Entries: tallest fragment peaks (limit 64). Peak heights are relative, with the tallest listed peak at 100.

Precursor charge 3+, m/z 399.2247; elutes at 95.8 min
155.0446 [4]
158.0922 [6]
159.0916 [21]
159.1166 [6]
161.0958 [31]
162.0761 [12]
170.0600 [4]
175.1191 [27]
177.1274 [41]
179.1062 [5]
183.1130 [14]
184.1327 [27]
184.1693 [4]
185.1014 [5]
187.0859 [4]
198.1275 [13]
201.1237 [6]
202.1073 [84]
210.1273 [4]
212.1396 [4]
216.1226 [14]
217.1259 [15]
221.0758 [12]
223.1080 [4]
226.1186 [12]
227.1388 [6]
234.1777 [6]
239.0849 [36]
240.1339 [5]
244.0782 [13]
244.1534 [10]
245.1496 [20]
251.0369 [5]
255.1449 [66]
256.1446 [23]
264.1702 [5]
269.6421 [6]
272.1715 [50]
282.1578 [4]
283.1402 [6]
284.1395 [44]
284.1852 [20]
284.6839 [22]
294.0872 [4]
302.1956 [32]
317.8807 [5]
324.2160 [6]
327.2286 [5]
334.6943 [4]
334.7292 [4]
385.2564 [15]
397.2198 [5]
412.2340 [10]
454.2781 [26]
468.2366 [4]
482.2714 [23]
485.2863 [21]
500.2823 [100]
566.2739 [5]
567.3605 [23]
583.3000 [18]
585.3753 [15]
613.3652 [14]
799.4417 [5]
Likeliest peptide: GNKPWIS(+27.99)LPR, probable
PTMs: formylation on S7 | Precursor neutral mass: 1194.652 Da
Fragment annotation:
y1: 175.1191
y2: 272.1715
y3: 385.2564
y4: 500.2823
y5: 613.3652
y6: 799.4417
b4: 397.2198
b5: 583.3000
y1-NH3: 158.0922
y2-NH3: 255.1449
y4-H2O: 482.2714
b2-NH3: 155.0446
b3-H2O: 282.1578
b3-NH3: 283.1402
b5-NH3: 566.2739
int KPW: 412.2340
Imm-W: 159.0916

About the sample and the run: In terms of species, the sample is from Mus musculus. The peptides result from digestion with trypsin. These are HCD spectra acquired on Q Exactive.